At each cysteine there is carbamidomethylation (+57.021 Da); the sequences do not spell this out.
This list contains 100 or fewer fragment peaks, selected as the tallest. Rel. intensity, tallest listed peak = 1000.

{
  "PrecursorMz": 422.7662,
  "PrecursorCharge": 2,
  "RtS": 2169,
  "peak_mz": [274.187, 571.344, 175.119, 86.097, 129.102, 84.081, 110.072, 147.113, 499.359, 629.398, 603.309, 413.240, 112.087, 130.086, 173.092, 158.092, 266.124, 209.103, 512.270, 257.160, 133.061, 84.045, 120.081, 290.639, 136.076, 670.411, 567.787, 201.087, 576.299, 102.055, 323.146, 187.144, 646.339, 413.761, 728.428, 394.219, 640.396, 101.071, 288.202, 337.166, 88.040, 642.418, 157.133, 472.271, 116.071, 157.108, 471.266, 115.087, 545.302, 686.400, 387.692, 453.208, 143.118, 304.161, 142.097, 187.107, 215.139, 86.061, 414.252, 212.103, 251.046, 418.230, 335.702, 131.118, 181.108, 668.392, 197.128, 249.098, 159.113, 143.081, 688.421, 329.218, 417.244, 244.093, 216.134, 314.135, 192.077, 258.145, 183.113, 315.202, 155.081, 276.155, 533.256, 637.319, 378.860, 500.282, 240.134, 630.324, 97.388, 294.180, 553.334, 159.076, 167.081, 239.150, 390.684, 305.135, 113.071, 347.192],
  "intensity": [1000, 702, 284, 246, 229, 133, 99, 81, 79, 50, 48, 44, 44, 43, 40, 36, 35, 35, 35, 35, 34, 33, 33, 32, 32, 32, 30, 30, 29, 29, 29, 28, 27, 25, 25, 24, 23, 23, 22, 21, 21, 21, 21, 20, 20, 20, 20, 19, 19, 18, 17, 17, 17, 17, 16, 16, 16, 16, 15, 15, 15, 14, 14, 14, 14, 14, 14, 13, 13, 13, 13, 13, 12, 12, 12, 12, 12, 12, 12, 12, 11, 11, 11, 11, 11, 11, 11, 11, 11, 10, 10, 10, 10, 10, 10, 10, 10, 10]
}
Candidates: not identified

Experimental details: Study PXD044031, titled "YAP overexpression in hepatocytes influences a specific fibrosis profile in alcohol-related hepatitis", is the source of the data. Biological source: Homo sapiens. Sample details: material: liver tissue; extract: insoluble fraction (RIPA pellet re-extraction). Digestion protease: trypsin. Fragmentation was carried out by HCD, with Q Exactive Plus as the instrument.